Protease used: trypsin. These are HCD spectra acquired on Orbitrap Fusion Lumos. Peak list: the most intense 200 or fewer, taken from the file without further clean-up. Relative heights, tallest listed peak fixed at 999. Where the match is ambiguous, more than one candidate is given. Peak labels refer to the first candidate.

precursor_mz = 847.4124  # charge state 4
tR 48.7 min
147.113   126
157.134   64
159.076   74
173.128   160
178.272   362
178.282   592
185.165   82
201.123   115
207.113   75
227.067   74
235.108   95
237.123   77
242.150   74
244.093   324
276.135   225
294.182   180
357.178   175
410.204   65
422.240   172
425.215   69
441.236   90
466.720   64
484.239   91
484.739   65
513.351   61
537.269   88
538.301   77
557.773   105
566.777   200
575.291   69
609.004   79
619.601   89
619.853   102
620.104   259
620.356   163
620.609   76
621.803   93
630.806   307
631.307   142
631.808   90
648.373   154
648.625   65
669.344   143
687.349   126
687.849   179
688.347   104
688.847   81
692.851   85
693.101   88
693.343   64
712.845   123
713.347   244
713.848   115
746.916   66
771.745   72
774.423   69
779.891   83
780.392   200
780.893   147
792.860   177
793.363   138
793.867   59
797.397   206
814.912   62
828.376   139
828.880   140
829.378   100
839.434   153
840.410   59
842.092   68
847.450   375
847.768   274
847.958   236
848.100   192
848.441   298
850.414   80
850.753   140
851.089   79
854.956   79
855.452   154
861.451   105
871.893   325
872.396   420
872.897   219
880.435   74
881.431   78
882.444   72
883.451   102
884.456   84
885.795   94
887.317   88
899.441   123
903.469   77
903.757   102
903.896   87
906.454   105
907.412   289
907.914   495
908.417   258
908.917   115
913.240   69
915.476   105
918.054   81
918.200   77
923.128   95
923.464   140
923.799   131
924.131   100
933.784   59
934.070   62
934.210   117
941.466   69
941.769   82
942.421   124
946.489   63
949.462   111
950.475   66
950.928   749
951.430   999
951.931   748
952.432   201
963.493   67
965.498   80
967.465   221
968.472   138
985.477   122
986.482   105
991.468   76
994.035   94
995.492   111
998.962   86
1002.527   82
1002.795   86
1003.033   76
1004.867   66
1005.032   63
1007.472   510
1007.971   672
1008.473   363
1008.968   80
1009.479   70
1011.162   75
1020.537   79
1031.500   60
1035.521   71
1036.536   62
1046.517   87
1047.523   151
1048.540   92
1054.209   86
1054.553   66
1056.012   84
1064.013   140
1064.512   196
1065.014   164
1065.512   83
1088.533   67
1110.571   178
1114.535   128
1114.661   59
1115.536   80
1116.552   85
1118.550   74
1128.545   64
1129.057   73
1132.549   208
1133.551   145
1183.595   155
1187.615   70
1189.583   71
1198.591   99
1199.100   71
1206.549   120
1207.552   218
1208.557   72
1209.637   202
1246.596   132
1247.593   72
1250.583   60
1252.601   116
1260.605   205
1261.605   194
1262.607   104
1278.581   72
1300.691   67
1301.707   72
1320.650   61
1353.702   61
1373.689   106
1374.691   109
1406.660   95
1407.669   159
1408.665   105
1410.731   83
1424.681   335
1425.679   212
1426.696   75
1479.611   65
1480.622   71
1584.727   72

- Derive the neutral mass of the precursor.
  It comes to 3385.620 Da, via (m/z − 1.00728) × 4.

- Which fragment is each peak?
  {"147.113": "y(1)+ +K", "422.240": "y(3)+ +FQ", "537.269": "y(4)+ +D", "1035.521": "y(8)+", "1198.591": "y(9)+ +Y", "1424.681": "y(11)+ +PE", "712.845": "y(11)++", "792.860": "y(12)++ +C(+57.02)", "828.376": "y(13)++ +A", "871.893": "y(14)++ +S", "907.412": "y(15)++ +A", "950.928": "y(16)++ +S", "1007.472": "y(17)++ +L", "1064.013": "y(18)++ +L", "425.215": "b(4)+", "538.301": "b(5)+ +L", "669.344": "b(6)+ +M", "797.397": "b(7)+ +Q", "985.477": "b(9)+ +TS", "1132.549": "b(10)+ +F", "566.777": "b(10)++", "1260.605": "b(11)+ +Q", "630.806": "b(11)++", "1373.689": "b(12)+ +L", "687.349": "b(12)++", "903.469": "y(7)-H2O+", "1406.660": "y(11)-H2O+", "942.421": "y(16)-NH3++", "998.962": "y(17)-NH3++", "880.435": "b(8)-H2O+", "967.465": "b(9)-H2O+", "484.239": "b(9)-H2O++", "1114.535": "b(10)-H2O+", "557.773": "b(10)-H2O++", "621.803": "b(11)-H2O++", "484.739": "b(9)-H2O++ M+1", "631.307": "b(11)++ M+1", "631.808": "b(11)++ M+2", "687.849": "b(12)++ M+1", "688.347": "b(12)++ M+2", "688.847": "b(12)++ M+3", "793.363": "y(12)++ M+1", "793.867": "y(12)++ M+2", "828.880": "y(13)++ M+1", "829.378": "y(13)++ M+2", "872.396": "y(14)++ M+1", "872.897": "y(14)++ M+2", "881.431": "b(8)-H2O+ M+1", "907.914": "y(15)++ M+1", "908.417": "y(15)++ M+2", "908.917": "y(15)++ M+3", "951.430": "y(16)++ M+1", "951.931": "y(16)++ M+2", "952.432": "y(16)++ M+3", "968.472": "b(9)-H2O+ M+1", "986.482": "b(9)+ M+1", "1007.971": "y(17)++ M+1", "1008.473": "y(17)++ M+2", "1008.968": "y(17)++ M+3", "1064.512": "y(18)++ M+1", "1065.014": "y(18)++ M+2", "1065.512": "y(18)++ M+3", "1115.536": "b(10)-H2O+ M+1", "1133.551": "b(10)+ M+1", "1261.605": "b(11)+ M+1", "1262.607": "b(11)+ M+2", "1374.691": "b(12)+ M+1", "1407.669": "y(11)-H2O+ M+1", "1408.665": "y(11)-H2O+ M+2", "1425.679": "y(11)+ M+1"}

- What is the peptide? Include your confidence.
  SSLHLMQTSFQLLSASAC(+57.02)PEYNRLDDFQK
Chance of being right: 98%

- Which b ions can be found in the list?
  b4, b5, b6, b7, b9, b10, b11 and b12.

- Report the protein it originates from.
  TATA element modulatory factor (TMF1, P82094, Homo sapiens), residues 284 to 312.

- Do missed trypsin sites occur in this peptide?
  1 skipped, after R23.

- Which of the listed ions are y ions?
  y1, y3, y4, y8, y9, y11, y12, y13, y14, y15, y16, y17 and y18.